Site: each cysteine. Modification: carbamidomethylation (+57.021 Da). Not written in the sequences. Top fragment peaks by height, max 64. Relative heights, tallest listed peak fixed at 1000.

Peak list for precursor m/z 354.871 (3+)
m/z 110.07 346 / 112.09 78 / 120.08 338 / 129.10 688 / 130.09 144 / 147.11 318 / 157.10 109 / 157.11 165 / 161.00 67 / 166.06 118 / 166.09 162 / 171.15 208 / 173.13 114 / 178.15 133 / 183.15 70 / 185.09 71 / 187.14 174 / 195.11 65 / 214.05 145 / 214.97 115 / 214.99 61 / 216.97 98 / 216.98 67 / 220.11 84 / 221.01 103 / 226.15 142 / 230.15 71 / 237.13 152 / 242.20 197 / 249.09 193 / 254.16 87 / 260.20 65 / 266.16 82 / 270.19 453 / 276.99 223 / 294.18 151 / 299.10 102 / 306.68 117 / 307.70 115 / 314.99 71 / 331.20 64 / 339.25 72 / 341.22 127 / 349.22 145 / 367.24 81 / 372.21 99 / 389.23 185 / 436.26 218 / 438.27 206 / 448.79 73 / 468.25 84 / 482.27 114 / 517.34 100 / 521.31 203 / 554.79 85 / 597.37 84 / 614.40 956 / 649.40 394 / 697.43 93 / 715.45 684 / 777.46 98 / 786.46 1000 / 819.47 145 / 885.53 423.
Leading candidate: VTM(+15.99)TPTRLK
Confidence in the match: 99%
Next best: none
PTMs: oxidation on M3
Share of listed intensity explained: 31%
Protein: Rho GTPase-activating protein 19 (ARHGAP19, Q14CB8)
Residues: 473-481
Observed mass: 1061.591 Da
Order not fixed by the main ion series: T2-M3, T6-R7
Explained peaks: 147.11 y1, 260.20 y2, 517.34 y4, 614.40 y5, 307.70 y5^2, 715.45 y6, 482.27 y8^2, 129.10 y1-H2O, 130.09 y1-NH3, 597.37 y5-NH3, 697.43 y6-H2O, 349.22 y6-H2O^2, 173.13 a2, 112.09 imm(R-NH3)

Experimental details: The sample is from Homo sapiens. Protease digestion: not performed. Recorded on Orbitrap Fusion Lumos.